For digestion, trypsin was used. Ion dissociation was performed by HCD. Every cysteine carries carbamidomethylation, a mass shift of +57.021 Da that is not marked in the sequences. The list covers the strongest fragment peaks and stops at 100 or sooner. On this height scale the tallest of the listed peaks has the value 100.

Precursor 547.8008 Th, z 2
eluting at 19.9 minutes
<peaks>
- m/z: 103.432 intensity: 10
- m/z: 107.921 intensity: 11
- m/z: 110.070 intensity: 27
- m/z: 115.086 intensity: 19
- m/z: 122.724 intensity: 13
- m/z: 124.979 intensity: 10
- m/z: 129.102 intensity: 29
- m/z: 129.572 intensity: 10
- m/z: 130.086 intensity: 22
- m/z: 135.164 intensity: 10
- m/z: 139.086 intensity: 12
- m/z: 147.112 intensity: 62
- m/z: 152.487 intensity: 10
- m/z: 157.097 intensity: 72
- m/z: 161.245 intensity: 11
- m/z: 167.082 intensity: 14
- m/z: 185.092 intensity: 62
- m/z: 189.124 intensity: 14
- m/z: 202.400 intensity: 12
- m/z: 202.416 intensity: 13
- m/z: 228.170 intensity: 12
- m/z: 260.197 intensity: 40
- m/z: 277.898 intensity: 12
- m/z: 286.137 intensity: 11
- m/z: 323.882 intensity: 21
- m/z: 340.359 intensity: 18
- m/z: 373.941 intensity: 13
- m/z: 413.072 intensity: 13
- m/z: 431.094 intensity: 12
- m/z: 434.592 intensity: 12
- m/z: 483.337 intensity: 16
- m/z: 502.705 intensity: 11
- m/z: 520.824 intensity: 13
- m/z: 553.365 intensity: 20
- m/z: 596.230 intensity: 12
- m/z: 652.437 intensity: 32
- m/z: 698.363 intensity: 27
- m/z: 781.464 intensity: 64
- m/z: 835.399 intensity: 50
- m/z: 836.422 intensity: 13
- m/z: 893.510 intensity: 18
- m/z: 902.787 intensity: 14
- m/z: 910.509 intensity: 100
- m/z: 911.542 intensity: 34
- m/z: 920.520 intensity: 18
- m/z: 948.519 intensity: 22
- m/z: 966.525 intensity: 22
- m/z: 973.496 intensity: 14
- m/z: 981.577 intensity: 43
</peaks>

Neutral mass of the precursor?
1093.587 Da = 2 × (m/z − 1.00728).

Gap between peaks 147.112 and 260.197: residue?
The two peaks differ by 113.085; this matches leucine or isoleucine (L/I), residue mass 113.084.

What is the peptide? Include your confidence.
(ac)-AAEEVRHLK - very high

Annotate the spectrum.
147.112 -> y1 | 260.197 -> y2 | 553.365 -> y4 | 652.437 -> y5 | 781.464 -> y6 | 910.509 -> y7 | 185.092 -> b2 | 835.399 -> b7 | 129.102 -> y1-H2O | 130.086 -> y1-NH3 | 167.082 -> b2-H2O | 157.097 -> a2 | 286.137 -> a3 | 110.070 -> imm H